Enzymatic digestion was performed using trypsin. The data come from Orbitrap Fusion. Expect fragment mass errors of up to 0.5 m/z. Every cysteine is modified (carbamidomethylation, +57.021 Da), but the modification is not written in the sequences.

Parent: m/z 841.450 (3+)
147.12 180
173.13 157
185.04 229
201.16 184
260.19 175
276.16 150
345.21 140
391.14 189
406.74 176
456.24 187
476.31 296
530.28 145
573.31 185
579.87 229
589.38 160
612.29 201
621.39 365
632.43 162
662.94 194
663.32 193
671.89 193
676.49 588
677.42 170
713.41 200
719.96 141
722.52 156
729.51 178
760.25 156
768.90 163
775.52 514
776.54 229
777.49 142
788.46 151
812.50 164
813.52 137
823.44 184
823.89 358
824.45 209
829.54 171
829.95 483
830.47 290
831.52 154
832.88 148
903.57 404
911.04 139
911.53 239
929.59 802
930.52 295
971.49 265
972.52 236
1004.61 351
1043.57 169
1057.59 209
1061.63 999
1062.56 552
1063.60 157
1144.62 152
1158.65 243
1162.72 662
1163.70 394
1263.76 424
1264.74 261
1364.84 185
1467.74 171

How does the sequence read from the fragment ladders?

The precursor, m/z 841.450 with charge state 3+, has neutral mass 2521.328 Da.

Stepping through the y ions from the C-terminus, beginning from water plus a proton (19.018):
y1 147.12: +128.10 = K/Q
y2 260.19: +113.07 = L/I
y4 476.31: +216.12 = a gap that may be D + T, or E + S (this step gives no order)
y5 589.38: +113.07 = L/I
y6 676.49: +87.11 = S
y7 775.52: +99.03 = V
y8 903.57: +128.05 = K/Q
y9 1004.61: +101.04 = T
y10 1061.63: +57.02 = G
y11 1162.72: +101.09 = T
y12 1263.76: +101.04 = T
y13 1364.84: +101.08 = T
Step from the last y ion to MH+: 1157.50 = unidentified residues

Beginning at a proton (1.007), read the b ions from the N-terminus:
b? 530.28: +529.27 = unidentified residues
b? 729.51: +199.23 = a gap that may be A + K/Q (this step gives no order)
b? 830.47: +100.96 = T
b? 929.59: +99.12 = V
b? 1057.59: +128.00 = K/Q
b? 1158.65: +101.06 = T

Sequence with mass gaps: [gap 529.27][gap 199.23]TV(K/Q)TTTTGT(K/Q)VSL[gap 216.12]L(K/Q). Any L could be I.

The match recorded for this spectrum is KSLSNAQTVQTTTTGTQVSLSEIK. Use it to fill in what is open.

KSLSN weighs 529.286, for the gap of 529.27.
AQ weighs 199.096, for the gap of 199.23.
SE weighs 216.075, for the gap of 216.12.
Peptide mass: 2521.324 Da (calculated).

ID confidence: 0.99
Matched peaks: y1 = 147.12; y2 = 260.19; y4 = 476.31; y5 = 589.38; y6 = 676.49; y7 = 775.52; y8 = 903.57; y9 = 1004.61; y10 = 1061.63; y11 = 1162.72; y12 = 1263.76; y12++ = 632.43; y13 = 1364.84; b5 = 530.28; b7 = 729.51; b8 = 830.47; b9 = 929.59; b10 = 1057.59; b11 = 1158.65; b11++ = 579.87; b15++ = 760.25; y10-H2O = 1043.57; y15-H2O++ = 788.46; b8-H2O = 812.50; b9-H2O = 911.53; b12-H2O++ = 621.39; b13-H2O++ = 671.89; b14-H2O++ = 722.52; y6 iso1 = 677.42; y7 iso1 = 776.54; b8 iso1 = 831.52; b9 iso1 = 930.52; y10 iso1 = 1062.56; y11 iso1 = 1163.70; y12 iso1 = 1264.74